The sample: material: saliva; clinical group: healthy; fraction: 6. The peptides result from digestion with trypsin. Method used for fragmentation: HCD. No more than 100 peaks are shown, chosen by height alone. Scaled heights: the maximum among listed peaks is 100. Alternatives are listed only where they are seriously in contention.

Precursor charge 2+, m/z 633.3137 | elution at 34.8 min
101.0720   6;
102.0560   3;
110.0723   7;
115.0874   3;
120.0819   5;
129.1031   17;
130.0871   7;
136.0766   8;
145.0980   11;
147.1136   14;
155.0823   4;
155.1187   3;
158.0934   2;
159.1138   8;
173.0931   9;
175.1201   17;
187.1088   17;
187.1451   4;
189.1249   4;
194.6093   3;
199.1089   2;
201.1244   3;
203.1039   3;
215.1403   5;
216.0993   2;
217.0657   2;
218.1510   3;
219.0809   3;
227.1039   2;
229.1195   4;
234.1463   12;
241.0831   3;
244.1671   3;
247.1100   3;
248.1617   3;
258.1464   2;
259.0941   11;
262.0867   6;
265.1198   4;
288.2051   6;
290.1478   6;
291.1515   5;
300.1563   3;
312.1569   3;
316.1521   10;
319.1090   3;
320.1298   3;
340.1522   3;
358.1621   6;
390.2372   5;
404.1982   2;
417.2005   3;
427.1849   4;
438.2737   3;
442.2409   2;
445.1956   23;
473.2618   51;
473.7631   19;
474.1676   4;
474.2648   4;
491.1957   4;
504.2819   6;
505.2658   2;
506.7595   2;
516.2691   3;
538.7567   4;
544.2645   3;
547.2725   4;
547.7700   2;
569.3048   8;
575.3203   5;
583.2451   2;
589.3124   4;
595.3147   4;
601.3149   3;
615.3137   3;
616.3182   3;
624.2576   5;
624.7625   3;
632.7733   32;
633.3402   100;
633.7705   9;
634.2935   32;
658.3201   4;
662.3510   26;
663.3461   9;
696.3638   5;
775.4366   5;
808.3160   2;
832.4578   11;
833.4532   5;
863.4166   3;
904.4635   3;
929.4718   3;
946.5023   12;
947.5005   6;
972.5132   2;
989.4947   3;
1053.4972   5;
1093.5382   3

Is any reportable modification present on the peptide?
Modified: yes (oxidation on M3).

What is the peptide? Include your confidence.
TAM(ox)NGISANGVSK (99%)

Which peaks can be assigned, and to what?
129.1031 (y1-H2O), 130.0871 (y1-NH3), 145.0980 (a2), 147.1136 (y1), 155.0823 (b2-H2O), 173.0931 (b2), 234.1463 (y2), 258.1464 (internal GIS), 319.1090 (internal M(ox)NG), 320.1298 (b3), 390.2372 (y4), 474.1676 (b5-NH3), 491.1957 (b5), 504.2819 (y5), 538.7567 (y11-NH3^2), 547.2725 (y11^2), 547.7700 (y11^2 13C), 575.3203 (y6), 601.3149 (prec-CH4SO^2), 662.3510 (y7), 775.4366 (y8), 832.4578 (y9), 929.4718 (y10-NH3), 946.5023 (y10), 947.5005 (y10 13C), 1093.5382 (y11)

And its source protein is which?
Very long chain fatty acid elongase 4 (ELOVL4, Q9GZR5), residues 281 to 293.

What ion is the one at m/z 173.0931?
The ion at m/z 173.0931 is b2, corresponding to the first 2 residues (TA), charge 1+.